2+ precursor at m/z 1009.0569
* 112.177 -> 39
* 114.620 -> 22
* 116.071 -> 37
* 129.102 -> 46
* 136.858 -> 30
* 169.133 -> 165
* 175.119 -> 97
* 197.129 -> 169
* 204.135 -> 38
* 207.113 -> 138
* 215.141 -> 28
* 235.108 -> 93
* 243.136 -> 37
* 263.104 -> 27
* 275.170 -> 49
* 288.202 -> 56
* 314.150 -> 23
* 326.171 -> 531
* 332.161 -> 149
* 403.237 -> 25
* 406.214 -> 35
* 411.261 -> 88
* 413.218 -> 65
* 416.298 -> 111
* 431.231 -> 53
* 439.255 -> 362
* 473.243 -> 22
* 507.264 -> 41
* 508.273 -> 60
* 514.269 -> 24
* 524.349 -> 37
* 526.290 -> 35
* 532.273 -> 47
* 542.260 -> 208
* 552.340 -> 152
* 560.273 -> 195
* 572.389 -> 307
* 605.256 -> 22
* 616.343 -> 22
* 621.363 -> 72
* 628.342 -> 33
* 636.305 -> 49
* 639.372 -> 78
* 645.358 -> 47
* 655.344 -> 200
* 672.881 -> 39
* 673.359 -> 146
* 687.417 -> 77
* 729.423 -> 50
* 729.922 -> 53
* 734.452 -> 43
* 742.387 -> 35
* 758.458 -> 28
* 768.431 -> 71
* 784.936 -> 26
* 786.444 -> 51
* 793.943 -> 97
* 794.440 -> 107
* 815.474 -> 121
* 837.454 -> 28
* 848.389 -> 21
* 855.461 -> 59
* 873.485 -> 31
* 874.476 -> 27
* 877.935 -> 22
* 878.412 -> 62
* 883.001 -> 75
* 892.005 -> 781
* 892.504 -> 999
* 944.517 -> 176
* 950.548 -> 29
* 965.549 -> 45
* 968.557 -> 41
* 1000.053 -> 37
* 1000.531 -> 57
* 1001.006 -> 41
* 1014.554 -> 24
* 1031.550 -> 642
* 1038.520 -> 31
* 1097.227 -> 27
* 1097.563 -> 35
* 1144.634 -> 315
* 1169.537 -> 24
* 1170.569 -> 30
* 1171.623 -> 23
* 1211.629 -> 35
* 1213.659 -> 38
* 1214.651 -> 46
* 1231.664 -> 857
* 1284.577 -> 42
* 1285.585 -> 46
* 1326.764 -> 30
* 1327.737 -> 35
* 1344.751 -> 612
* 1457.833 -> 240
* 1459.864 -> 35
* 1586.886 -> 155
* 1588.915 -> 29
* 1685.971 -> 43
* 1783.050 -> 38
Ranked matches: {"SFPVEILSLSEQDGVKLR": "very high"}
Modified residues: none
Elemental formula: C90H149N23O29
Theoretical neutral mass: 2016.0892 Da
Mass error: +5.0 ppm
Share of listed intensity explained: 85%
Bonds covered: 16 of 17
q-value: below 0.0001
Matched peaks:
y16(2+)+i 892.50
y11 1231.66
y16(2+) 892.01
y9 1031.55
y12 1344.75
int(PVE) 326.17
int(PVEI) 439.26
y10 1144.63
y5 572.39
y13 1457.83
b5-18 542.26
b6-18 655.34
b5 560.27
y8 944.52
int(PV) 197.13
int(PV-28) 169.13
y14 1586.89
int(PVEIL) 552.34
b3 332.16
b6 673.36
a2 207.11
y7 815.47
y3 416.30
y14(2+)+i 794.44
y14(2+) 793.94
y1 175.12
b2 235.11
int(PVEILS) 639.37
y6 687.42
y16-18(2+) 883.00
b7-18 768.43
b4-18 413.22
b8-18 855.46
parent-17(2+) 1000.53
y2 288.20
b4 431.23
y13(2+)+i 729.92
b7 786.44
y13(2+) 729.42
a6 645.36
y11-17 1214.65
y17(2+) 965.55
b9-18 968.56
y12(2+) 672.88
y11-18 1213.66
int(EI) 243.14
parent-18(2+) 1000.05
y12-17 1327.74
b8 873.49
int(EI-28) 215.14
y14-18(2+) 784.94
a4 403.24
b3-18 314.15
int(FPVE) 473.24
y11(2+) 616.34

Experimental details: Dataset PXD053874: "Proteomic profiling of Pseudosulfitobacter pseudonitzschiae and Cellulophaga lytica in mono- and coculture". The study covers Cellulophaga lytica and Pseudosulfitobacter pseudonitzschiae. Cleaved with trypsin. The instrument was Orbitrap Exploris 480, and the fragmentation method was HCD.